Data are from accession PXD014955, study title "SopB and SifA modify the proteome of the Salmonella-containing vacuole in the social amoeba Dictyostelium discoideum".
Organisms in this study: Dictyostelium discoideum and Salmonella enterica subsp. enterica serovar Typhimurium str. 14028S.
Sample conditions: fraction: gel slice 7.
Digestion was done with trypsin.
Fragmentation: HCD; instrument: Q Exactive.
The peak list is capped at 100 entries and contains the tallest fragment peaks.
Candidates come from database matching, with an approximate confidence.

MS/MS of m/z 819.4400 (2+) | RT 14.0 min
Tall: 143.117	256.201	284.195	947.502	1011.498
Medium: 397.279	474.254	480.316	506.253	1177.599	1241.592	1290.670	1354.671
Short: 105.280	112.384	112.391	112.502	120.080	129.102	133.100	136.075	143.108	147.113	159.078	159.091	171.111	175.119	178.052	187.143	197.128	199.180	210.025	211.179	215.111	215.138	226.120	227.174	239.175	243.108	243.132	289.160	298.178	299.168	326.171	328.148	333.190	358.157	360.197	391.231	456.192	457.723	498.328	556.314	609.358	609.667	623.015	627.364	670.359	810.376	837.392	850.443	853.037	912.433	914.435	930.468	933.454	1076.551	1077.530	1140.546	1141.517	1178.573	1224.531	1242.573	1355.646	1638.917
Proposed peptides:
1. [+57.0215]-ILLTEPPM[+15.9949]NPVANR, probability 85%
2. none of these, probability 15%
Modified residues: carbamidomethylation on the N-terminus and oxidation on M8
Calculated mass: 1636.8607 Da
Precursor mass error: +2.9 ppm
Intensity explained: 86%
Bonds covered: 11 of 13
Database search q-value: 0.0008
From protein: Actin-related protein 2 (arpB, O96621)
Taxon: Dictyostelium discoideum
Measured neutral mass: 1636.865 Da
Order taken from the database: P7-M8, P10-V11
Fragment matches:
m/z 256.201: a2
m/z 284.195: b2
m/z 1011.498: y9
m/z 143.117: a1
m/z 947.502: y9-CH4SO
m/z 506.253: y9++
m/z 397.279: b3
m/z 480.316: b4-H2O
m/z 1241.592: y11
m/z 1354.671: y12
m/z 1290.670: y12-CH4SO
m/z 474.254: y9-CH4SO++
m/z 1140.546: y10
m/z 609.358: b5-H2O
m/z 498.328: b4
m/z 914.435: y8
m/z 199.180: internal LL-CO
m/z 556.314: y5
m/z 227.174: internal LL
m/z 215.138: internal LT
m/z 850.443: y8-CH4SO
m/z 197.128: internal PV
m/z 457.723: y8++
m/z 360.197: y3
m/z 289.160: y2
m/z 175.119: y1
m/z 328.148: internal TEP
m/z 670.359: y6
m/z 456.192: internal PPM[+15.9949]N
m/z 187.143: internal LT-CO
m/z 627.364: b5
m/z 171.111: b1